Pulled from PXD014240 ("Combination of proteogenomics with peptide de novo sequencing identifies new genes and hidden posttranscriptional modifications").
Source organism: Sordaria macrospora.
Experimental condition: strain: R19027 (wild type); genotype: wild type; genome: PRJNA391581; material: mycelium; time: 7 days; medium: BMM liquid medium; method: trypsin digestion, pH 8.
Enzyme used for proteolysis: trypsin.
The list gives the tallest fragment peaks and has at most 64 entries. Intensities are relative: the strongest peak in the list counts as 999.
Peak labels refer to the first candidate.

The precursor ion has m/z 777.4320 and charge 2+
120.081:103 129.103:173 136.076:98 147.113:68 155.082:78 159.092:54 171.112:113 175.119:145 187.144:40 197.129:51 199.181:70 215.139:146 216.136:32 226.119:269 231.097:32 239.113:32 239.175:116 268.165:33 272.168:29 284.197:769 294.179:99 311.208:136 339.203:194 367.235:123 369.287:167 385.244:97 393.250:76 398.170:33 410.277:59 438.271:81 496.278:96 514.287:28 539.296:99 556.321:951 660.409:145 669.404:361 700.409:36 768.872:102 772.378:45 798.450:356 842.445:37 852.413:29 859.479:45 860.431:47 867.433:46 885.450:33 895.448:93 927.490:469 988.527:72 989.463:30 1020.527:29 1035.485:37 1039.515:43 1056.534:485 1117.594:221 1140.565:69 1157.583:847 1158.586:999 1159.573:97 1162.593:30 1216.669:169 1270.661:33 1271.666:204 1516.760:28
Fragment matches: b2 (171.112) | y1 (175.119) | int. IT-CO (187.144) | int. IT-H2O (197.129) | int. IT (215.139) | int. TE (231.097) | b3 (284.197) | int. GLIT (385.244) | y5-NH3 (539.296) | y5 (556.321) | y6 (669.404) | y7 (798.450) | b8 (885.450) | y8 (927.490) | y9-NH3 (1039.515) | y9 (1056.534) | y10-NH3 (1140.565) | y10 (1157.583) | y10 isotope (1158.586) | y11 (1270.661)
Likeliest peptide: LGLITEEELPANVR - firm, 99%
Mods: none | Chemical formula: C68H116N18O23 | Theoretical neutral mass: 1552.8461 Da | Precursor error: +2.2 ppm | Share of listed intensity explained: 62% | Cleavages seen: 9 of 13 | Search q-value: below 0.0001 | Protein match: Choline kinase N-terminal domain-containing protein (SMACR_12598, A0A8S8ZH43) | Location: 777-790 | Neutral mass: 1552.849 Da | Residues the ladder does not order: L1-G2, P10-V13